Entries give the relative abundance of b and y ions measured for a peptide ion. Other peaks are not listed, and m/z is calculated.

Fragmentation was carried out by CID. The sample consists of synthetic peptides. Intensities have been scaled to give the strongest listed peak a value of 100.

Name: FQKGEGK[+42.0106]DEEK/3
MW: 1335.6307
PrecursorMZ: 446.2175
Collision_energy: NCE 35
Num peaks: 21
147.11 5 y1
260.62 1 y4²⁺
276.16 42 y2
295.65 4 b5²⁺
345.67 6 y5²⁺
374.18 9 y6²⁺
404.23 3 b3
405.20 8 y3
409.21 5 b7²⁺
461.25 4 b4
466.73 18 b8²⁺
520.22 32 y4
531.26 100 y9²⁺
590.29 8 b5
595.77 41 b10²⁺
647.31 2 b6
690.33 3 y5
747.35 8 y6
817.42 1 b7
932.45 1 b8
933.42 4 y8

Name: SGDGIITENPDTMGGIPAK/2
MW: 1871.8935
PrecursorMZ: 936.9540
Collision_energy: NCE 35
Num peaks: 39
315.20 52 y3
317.11 3 b4
428.29 4 y4
430.19 20 b5
445.23 4 y9²⁺
485.31 4 y5
493.75 2 y10²⁺
542.33 26 y6
543.28 31 b6
550.77 2 y11²⁺
615.30 2 y12²⁺
644.33 10 b7
673.37 10 y7
722.36 12 y14²⁺
773.37 27 b8
774.42 22 y8
778.90 3 y15²⁺
807.41 6 y16²⁺
864.93 4 y17²⁺
887.41 40 b9
889.44 10 y9
893.44 7 y18²⁺
984.46 4 b10
986.50 97 y10
1099.49 7 b11
1100.54 86 y11
1200.54 7 b12
1229.58 32 y12
1330.63 100 y13
1331.58 84 b13
1388.60 3 b14
1443.71 63 y14
1445.62 17 b15
1556.80 2 y15
1558.71 74 b16
1613.82 2 y16
1655.76 1 b17
1726.80 5 b18
1728.85 2 y17

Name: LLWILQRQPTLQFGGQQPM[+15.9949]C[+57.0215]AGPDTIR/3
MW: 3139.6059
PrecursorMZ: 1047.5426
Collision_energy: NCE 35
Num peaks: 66
301.17 1 y5²⁺
389.25 7 y3
413.25 4 b3
462.29 1 b7²⁺
504.28 2 y4
518.73 6 y9²⁺
526.34 10 b4
567.26 27 y10²⁺
574.85 2 b9²⁺
601.33 20 y5
625.37 3 b10²⁺
631.29 12 y11²⁺
639.42 9 b5
658.35 43 y6
681.92 4 b11²⁺
695.32 4 y12²⁺
723.83 4 y13²⁺
729.39 14 y7
745.95 9 b12²⁺
752.34 10 y14²⁺
767.48 6 b6
819.48 10 b13²⁺
825.87 27 y15²⁺
847.99 8 b14²⁺
876.50 9 b15²⁺
889.42 14 y8
889.90 23 y16²⁺
923.58 32 b7
940.53 24 b16²⁺
946.44 11 y17²⁺
996.97 4 y18²⁺
1004.56 97 b17²⁺
1036.46 26 y9
1051.64 15 b8
1053.09 15 b18²⁺
1109.52 19 y20²⁺
1126.60 19 b19²⁺
1133.51 100 y10
1148.69 6 b9
1187.57 20 y21²⁺
1206.62 12 b20²⁺
1242.14 11 b21²⁺
1249.74 12 b10
1251.60 10 y22²⁺
1261.57 19 y11
1270.65 14 b22²⁺
1308.14 11 y23²⁺
1319.18 6 b23²⁺
1362.83 30 b11
1364.69 15 y24²⁺
1376.69 8 b24²⁺
1389.62 9 y12
1427.21 7 b25²⁺
1446.65 8 y13
1457.73 8 y25²⁺
1483.75 25 b26²⁺
1490.88 22 b12
1503.67 14 y14
1514.27 3 y26²⁺
1637.95 9 b13
1650.74 8 y15
1694.97 5 b14
1752.00 4 b15
1778.79 2 y16
1880.05 6 b16
1992.93 1 y18

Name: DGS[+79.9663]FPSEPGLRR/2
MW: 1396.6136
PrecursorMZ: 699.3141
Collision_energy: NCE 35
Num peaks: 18
331.22 1 y2
407.73 2 y7²⁺
444.30 2 y3
456.26 69 y8²⁺
501.33 3 y4
529.79 76 y9²⁺
584.18 3 b5
598.38 65 y5
612.26 1 b11²⁺
613.29 9 y10²⁺
641.80 100 y11²⁺
671.21 40 b6
727.42 2 y6
800.25 2 b7
814.45 2 y7
897.30 1 b8
911.51 2 y8
1223.51 2 b11

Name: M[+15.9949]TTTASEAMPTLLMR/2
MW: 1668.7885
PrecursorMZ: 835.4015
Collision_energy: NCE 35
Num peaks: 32
249.09 1 b2
306.16 6 y2
350.14 2 b3
419.24 12 y3
451.19 2 b4
466.76 5 y8²⁺
522.22 7 b5
531.28 2 y9²⁺
532.33 3 y4
574.79 5 y10²⁺
609.25 5 b6
610.31 3 y11²⁺
633.38 11 y5
711.36 7 y13²⁺
730.43 100 y6
738.30 18 b7
761.88 10 y14²⁺
809.33 27 b8
861.47 37 y7
932.51 34 y8
940.38 23 b9
1037.43 5 b10
1061.55 13 y9
1138.48 5 b11
1148.58 42 y10
1219.62 16 y11
1251.56 8 b12
1320.67 11 y12
1364.64 4 b13
1421.71 4 y13
1495.68 9 b14
1522.76 3 y14

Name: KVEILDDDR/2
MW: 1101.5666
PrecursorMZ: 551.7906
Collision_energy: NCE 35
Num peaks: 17
175.12 17 y1
228.17 6 b2
290.15 95 y2
357.21 7 b3
405.17 27 y3
407.22 1 b7²⁺
470.30 11 b4
487.74 2 y8²⁺
520.20 28 y4
583.38 11 b5
633.28 41 y5
698.41 23 b6
746.37 35 y6
813.44 100 b7
875.41 86 y7
928.46 16 b8
974.48 61 y8

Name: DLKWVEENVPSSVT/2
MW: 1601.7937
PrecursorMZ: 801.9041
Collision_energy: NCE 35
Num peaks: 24
357.21 3 b3
490.25 73 y5
543.29 4 b4
557.28 2 b9²⁺
589.32 9 y6
605.81 3 b10²⁺
642.36 19 b5
649.32 2 b11²⁺
687.85 12 y12²⁺
692.84 4 b12²⁺
703.36 9 y7
742.38 44 b13²⁺
744.39 11 y13²⁺
771.40 16 b6
832.40 7 y8
900.45 8 b7
961.45 13 y9
1014.49 7 b8
1060.52 3 y10
1113.56 100 b9
1210.61 2 b10
1246.59 7 y11
1297.64 2 b11
1384.67 2 b12

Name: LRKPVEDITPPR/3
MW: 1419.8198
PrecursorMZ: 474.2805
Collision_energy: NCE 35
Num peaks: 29
175.12 12 y1
185.12 7 y3²⁺
235.64 4 y4²⁺
248.17 1 b4²⁺
270.19 9 b2
272.17 9 y2
292.18 2 y5²⁺
297.71 7 b5²⁺
349.70 2 y6²⁺
362.23 17 b6²⁺
369.22 86 y3
398.29 12 b3
414.22 3 y7²⁺
419.74 100 b7²⁺
470.27 6 y4
495.34 3 b4
512.28 15 y9²⁺
526.81 28 b9²⁺
575.33 4 b10²⁺
576.32 5 y10²⁺
583.36 47 y5
594.41 17 b5
623.86 2 b11²⁺
654.38 3 y11²⁺
698.38 28 y6
723.45 10 b6
827.43 7 y7
838.48 8 b7
951.56 2 b8

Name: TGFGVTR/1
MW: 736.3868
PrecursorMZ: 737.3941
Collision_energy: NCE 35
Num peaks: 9
276.17 21 y2
306.14 17 b3
363.17 59 b4
375.24 7 y3
432.26 27 y4
462.23 100 b5
563.28 39 b6
579.32 49 y5
636.35 42 y6

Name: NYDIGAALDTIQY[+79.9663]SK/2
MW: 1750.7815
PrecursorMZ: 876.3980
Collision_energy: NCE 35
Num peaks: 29
278.11 10 b2
393.14 23 b3
477.17 22 y3
506.22 15 b4
559.76 1 y9²⁺
563.25 14 b5
595.28 1 y10²⁺
605.23 17 y4
623.79 4 y11²⁺
634.28 15 b6
680.33 9 y12²⁺
705.32 24 b7
718.32 17 y5
737.84 13 y13²⁺
818.40 39 b8
819.36 45 y6
933.43 9 b9
934.39 64 y7
1034.48 8 b10
1047.48 59 y8
1118.51 62 y9
1147.56 12 b11
1189.55 23 y10
1246.57 100 y11
1275.62 12 b12
1359.66 23 y12
1474.68 12 y13
1518.65 11 b13
1605.68 5 b14

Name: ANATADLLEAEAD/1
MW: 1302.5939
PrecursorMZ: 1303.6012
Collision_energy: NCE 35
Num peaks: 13
534.20 1 y5
647.29 2 y6
657.32 3 b7
760.37 2 y7
770.40 10 b8
875.40 2 y8
899.45 26 b9
946.44 1 y9
970.48 35 b10
1047.48 2 y10
1099.53 73 b11
1118.52 3 y11
1170.56 100 b12